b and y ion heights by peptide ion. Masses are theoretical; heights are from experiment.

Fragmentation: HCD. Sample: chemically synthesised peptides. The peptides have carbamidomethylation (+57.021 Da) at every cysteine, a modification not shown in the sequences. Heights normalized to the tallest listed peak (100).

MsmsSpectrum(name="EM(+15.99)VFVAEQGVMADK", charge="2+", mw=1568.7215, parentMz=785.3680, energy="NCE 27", mz=[147.11, 262.14, 277.09, 333.18, 376.15, 464.22, 523.22, 563.29, 620.31, 622.29, 693.33, 748.37, 877.41, 948.45, 1047.51, 1194.58, 1293.65], height=[3.46, 8.17, 32.76, 12.13, 22.84, 19.51, 11.80, 3.05, 14.59, 7.37, 3.52, 13.16, 25.98, 100.00, 55.57, 53.03, 28.25], ion=["y1", "y2", "b2", "y3", "b3", "y4", "b4", "y5", "y6", "b5", "b6", "y7", "y8", "y9", "y10", "y11", "y12"])

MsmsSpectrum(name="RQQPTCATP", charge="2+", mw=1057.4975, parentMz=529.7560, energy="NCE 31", mz=[116.07, 217.12, 413.23, 472.22, 611.33, 771.36, 842.39, 943.44], height=[94.38, 11.32, 30.27, 11.57, 25.88, 27.49, 46.56, 100.00], ion=["y1", "y2", "b3", "b8^2", "b5", "b6", "b7", "b8"])

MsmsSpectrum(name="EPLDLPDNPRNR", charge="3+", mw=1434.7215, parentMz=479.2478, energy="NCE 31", mz=[175.12, 227.10, 271.66, 289.16, 328.68, 386.20, 434.72, 491.26, 542.32, 548.78, 605.32, 653.85, 656.36, 771.39, 868.44], height=[3.37, 0.64, 2.67, 1.00, 47.61, 5.37, 100.00, 81.25, 1.83, 54.83, 28.00, 1.33, 1.50, 0.90, 1.70], ion=["y1", "b2", "y4^2", "y2", "y5^2", "y6^2", "y7^2", "y8^2", "y4", "y9^2", "y10^2", "y11^2", "y5", "y6", "y7"])

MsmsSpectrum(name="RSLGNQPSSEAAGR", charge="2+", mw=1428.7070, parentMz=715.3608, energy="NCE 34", mz=[175.12, 374.21, 528.29, 656.35, 774.37, 840.43, 1056.51, 1073.50, 1127.54, 1186.58, 1198.58, 1255.60, 1273.61], height=[78.08, 100.00, 22.28, 96.04, 81.40, 22.45, 93.07, 25.63, 39.43, 31.91, 30.30, 51.90, 92.29], ion=["y1", "y4", "b5", "b6", "y8", "b8", "b10", "y11", "b11", "y12", "b12", "b13", "y13"])

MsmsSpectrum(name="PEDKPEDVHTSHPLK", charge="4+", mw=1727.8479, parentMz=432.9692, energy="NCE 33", mz=[147.11, 179.13, 227.10, 247.66, 260.20, 306.84, 341.70, 342.13, 349.83, 357.25, 383.51, 406.18, 410.23, 420.55, 455.71, 458.21, 459.76, 470.22, 494.31, 517.27, 524.24, 544.61, 574.76, 581.34, 581.80, 618.28, 630.32, 682.39, 686.81, 811.35, 819.45, 910.42, 1235.55], height=[77.20, 11.13, 38.79, 8.92, 25.20, 3.49, 6.95, 46.63, 10.35, 100.00, 6.01, 17.79, 19.52, 5.62, 12.15, 13.57, 23.69, 23.35, 10.68, 6.35, 21.45, 5.57, 14.49, 14.90, 6.58, 13.12, 28.88, 32.15, 21.15, 13.46, 12.21, 11.88, 3.31], ion=["y1", "y3^2", "b2", "y4^2", "y2", "y8^3", "y6^2", "b3", "b9^3", "y3", "b10^3", "b7^2", "y7^2", "y11^3", "b8^2", "b12^3", "y8^2", "b4", "y4", "y9^2", "b9^2", "y14^3", "b10^2", "y5", "y10^2", "b11^2", "y11^2", "y6", "b12^2", "b7", "y7", "b8", "b11"])

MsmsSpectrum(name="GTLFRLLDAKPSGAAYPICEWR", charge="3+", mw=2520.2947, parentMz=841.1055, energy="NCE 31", mz=[159.08, 175.12, 272.16, 361.20, 430.71, 490.24, 512.24, 558.33, 575.33, 606.86, 650.27, 650.37, 688.41, 703.83, 714.40, 749.92, 763.36, 767.88, 801.50, 803.40, 831.45, 860.41, 916.53, 987.56, 1023.47, 1081.06, 1094.51, 1115.66, 1125.58, 1165.55, 1222.57, 1309.60, 1406.65], height=[2.70, 8.51, 1.57, 19.17, 10.61, 2.60, 1.12, 1.39, 6.67, 9.81, 8.28, 2.51, 4.67, 31.47, 3.73, 7.70, 5.87, 3.33, 13.24, 8.50, 11.27, 100.00, 61.72, 32.35, 29.88, 1.63, 23.00, 50.54, 1.80, 8.37, 13.31, 16.83, 30.15], ion=["b2", "y1", "b3", "y2", "y6^2", "y3", "y7^2", "b10^2", "b5", "b11^2", "y4", "b12^2", "b6", "y12^2", "b14^2", "b15^2", "y5", "y13^2", "b7", "y14^2", "b16^2", "y6", "b8", "b9", "y7", "b20^2", "y8", "b10", "y19^2", "y9", "y10", "y11", "y12"])

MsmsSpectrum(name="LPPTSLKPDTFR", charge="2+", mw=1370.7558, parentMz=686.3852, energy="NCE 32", mz=[175.12, 211.14, 423.24, 482.27, 496.28, 532.79, 581.32, 629.84, 635.31, 763.41, 876.49, 963.53, 1064.57, 1161.63], height=[9.51, 13.87, 13.32, 3.26, 2.50, 5.09, 24.57, 100.00, 19.14, 7.42, 3.42, 6.00, 7.46, 62.26], ion=["y1", "b2", "y3", "y8^2", "b5", "y9^2", "y10^2", "y11^2", "y5", "y6", "y7", "y8", "y9", "y10"])

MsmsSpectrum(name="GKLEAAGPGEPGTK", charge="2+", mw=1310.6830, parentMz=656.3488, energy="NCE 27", mz=[147.11, 186.12, 248.16, 299.21, 305.18, 371.69, 402.23, 428.25, 442.73, 499.29, 531.28, 563.79, 570.32, 583.30, 588.30, 627.35, 627.84, 685.35, 742.37, 781.42, 813.41, 884.45, 910.46, 1007.52, 1013.49, 1064.54, 1126.57, 1165.58], height=[4.81, 50.20, 3.62, 22.71, 2.96, 1.11, 100.00, 24.43, 1.07, 25.00, 2.35, 5.95, 37.21, 1.11, 2.53, 18.92, 5.54, 39.14, 77.54, 1.52, 54.74, 53.42, 42.82, 0.75, 45.04, 1.64, 38.31, 4.30], ion=["y1", "b2", "y2", "b3", "y3", "y8^2", "y4", "b4", "y10^2", "b5", "y5", "y12^2", "b6", "b13^2", "y6", "b7", "y13^2", "y7", "y8", "b9", "y9", "y10", "b10", "b11", "y11", "b12", "y12", "b13"])

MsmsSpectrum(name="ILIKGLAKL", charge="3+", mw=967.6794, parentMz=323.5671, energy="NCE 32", mz=[132.10, 227.18, 260.20, 315.22, 331.23, 371.76, 444.32, 501.34, 525.38, 629.43, 742.52], height=[27.29, 19.68, 62.16, 26.39, 35.84, 9.16, 7.45, 68.90, 7.07, 100.00, 17.82], ion=["y1", "b2", "y2", "y6^2", "y3", "y7^2", "y4", "y5", "b5", "y6", "y7"])

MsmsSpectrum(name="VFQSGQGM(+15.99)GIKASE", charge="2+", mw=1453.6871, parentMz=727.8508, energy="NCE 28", mz=[148.06, 235.09, 247.14, 306.13, 375.20, 434.22, 462.23, 468.73, 497.24, 519.26, 540.75, 547.31, 575.29, 604.33, 604.78, 610.81, 654.32, 678.32, 704.34, 751.37, 808.39, 851.37, 908.39, 936.45, 993.47, 1021.48, 1080.50, 1149.57, 1208.56, 1220.61, 1307.64, 1355.63], height=[20.03, 31.52, 73.54, 10.07, 39.09, 90.62, 15.54, 1.60, 2.61, 5.99, 3.31, 6.30, 2.31, 29.25, 39.33, 4.06, 2.46, 20.74, 2.72, 9.92, 50.88, 2.88, 3.71, 8.23, 58.64, 9.90, 100.00, 2.19, 32.64, 3.75, 1.15, 5.96], ion=["y1", "y2", "b2", "y3", "b3", "y4", "b4", "y9^2", "y10^2", "b5", "y11^2", "y5", "b11^2", "y6", "y12^2", "b12^2", "b13^2", "y13^2", "b7", "y7", "y8", "b8", "b9", "y9", "y10", "b10", "y11", "b11", "y12", "b12", "b13", "y13"])

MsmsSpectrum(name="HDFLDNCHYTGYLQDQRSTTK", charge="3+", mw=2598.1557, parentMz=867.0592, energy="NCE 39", mz=[147.11, 248.16, 253.09, 400.16, 436.24, 513.25, 520.21, 628.27, 720.40, 742.32, 835.43, 902.35, 963.49, 1076.57, 1239.63, 1296.65, 1397.70, 1560.77], height=[18.71, 10.05, 100.00, 26.78, 7.22, 15.26, 17.22, 18.05, 70.26, 18.01, 15.95, 40.48, 9.52, 16.43, 8.22, 23.84, 28.64, 14.83], ion=["y1", "y2", "b2", "b3", "y4", "b4", "b8^2", "b5", "y6", "b6", "y7", "b7", "y8", "y9", "y10", "y11", "y12", "y13"])